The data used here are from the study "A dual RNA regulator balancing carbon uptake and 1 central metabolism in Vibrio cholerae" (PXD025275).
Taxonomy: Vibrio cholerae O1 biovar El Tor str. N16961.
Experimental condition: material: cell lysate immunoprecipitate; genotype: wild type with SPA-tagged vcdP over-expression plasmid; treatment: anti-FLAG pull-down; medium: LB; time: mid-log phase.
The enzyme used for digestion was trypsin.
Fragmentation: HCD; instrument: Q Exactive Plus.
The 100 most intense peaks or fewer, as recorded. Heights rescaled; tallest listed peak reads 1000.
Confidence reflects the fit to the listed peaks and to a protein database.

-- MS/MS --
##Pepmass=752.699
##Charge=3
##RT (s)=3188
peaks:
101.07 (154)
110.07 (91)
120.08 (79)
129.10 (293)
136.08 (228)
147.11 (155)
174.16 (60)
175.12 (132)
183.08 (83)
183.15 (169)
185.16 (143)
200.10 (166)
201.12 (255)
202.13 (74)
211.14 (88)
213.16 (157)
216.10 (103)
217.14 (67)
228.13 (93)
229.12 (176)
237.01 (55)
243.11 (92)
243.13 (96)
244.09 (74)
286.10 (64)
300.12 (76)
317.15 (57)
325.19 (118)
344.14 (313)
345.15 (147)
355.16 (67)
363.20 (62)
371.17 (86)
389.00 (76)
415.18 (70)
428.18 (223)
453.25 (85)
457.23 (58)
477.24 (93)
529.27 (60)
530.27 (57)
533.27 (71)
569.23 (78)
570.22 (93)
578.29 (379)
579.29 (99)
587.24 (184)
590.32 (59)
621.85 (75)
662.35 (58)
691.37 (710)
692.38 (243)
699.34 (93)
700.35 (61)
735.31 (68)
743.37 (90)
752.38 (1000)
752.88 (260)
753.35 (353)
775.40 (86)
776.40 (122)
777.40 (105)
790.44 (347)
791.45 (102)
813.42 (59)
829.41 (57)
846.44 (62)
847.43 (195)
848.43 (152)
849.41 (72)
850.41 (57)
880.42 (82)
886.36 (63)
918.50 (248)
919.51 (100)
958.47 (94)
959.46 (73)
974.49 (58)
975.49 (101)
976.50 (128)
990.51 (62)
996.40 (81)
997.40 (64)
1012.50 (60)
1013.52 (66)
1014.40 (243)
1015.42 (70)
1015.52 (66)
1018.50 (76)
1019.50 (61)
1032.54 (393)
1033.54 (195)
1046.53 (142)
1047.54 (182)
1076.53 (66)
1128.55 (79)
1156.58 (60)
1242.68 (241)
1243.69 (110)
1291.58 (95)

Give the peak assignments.
175.12  y1 +R
363.20  y3 +ST
477.24  y4 +N
578.29  y5 +T
691.37  y6 +I
790.44  y7 +V
918.50  y8 +Q
1032.54  y9 +N
1242.68  y11 +PL
621.85  y11^2
200.10  b2 +AQ
587.24  b7
886.36  b10 +PSD
1014.40  b11 +Q
1015.52  y9-NH3
183.08  b2-NH3
569.23  b7-H2O
570.22  b7-NH3
996.40  b11-H2O
1128.55  precursor^2
243.11  int QGG
300.12  int PSD
325.19  int PLN
428.18  int PSDQ
453.25  int QPLN
101.07  immonium Q
579.29  y5 iso1
692.38  y6 iso1
791.45  y7 iso1
919.51  y8 iso1
997.40  b11-H2O iso1
1033.54  y9 iso1
1243.69  y11 iso1

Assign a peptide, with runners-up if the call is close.
AQGGSDAPSDQPLNQVITNSTR
P(correct): 99%

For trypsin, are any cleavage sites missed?
None were missed.

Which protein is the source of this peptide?
Type II secretion system protein M (epsM, P41851), residues 76 to 97.